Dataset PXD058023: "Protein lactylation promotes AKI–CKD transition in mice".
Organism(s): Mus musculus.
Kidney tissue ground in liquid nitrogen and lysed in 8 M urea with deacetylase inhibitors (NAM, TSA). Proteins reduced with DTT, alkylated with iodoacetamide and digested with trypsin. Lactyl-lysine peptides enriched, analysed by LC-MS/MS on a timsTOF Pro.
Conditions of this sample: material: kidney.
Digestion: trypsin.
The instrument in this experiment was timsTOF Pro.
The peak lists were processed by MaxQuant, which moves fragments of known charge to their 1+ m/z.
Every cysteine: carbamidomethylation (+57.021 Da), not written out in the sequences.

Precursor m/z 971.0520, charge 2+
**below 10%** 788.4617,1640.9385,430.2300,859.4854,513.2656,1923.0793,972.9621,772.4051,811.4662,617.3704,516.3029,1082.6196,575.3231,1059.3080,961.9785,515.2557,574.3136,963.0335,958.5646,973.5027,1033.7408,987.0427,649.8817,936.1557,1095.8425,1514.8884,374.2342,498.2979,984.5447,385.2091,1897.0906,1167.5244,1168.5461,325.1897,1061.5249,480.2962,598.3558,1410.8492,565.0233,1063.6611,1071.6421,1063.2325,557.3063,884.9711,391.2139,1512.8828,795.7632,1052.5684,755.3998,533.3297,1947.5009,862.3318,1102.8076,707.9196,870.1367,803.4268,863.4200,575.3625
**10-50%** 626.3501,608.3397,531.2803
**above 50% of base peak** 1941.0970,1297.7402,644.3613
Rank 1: STLQTLPEIVAK(hib)EAQVK
Certainty: more likely than not
Alternatives: STLQTLPEIVAKEAQVK(hib), less likely
These differ only in where the modification sits.
Protein's organism: Mus musculus; Neutral mass: 1940.089 Da
Annotation (top candidate): prec at 1941.0970, y11 at 1297.7402, b6 at 644.3613, b6-18 at 626.3501, b5 at 531.2803, y6 at 788.4617, b4 at 430.2300, y7 at 859.4854, b5-18 at 513.2656, y14-18^2 at 811.4662, b10 at 1082.6196, y5 at 574.3136, y8 at 958.5646, y3 at 374.2342, y9 at 1071.6421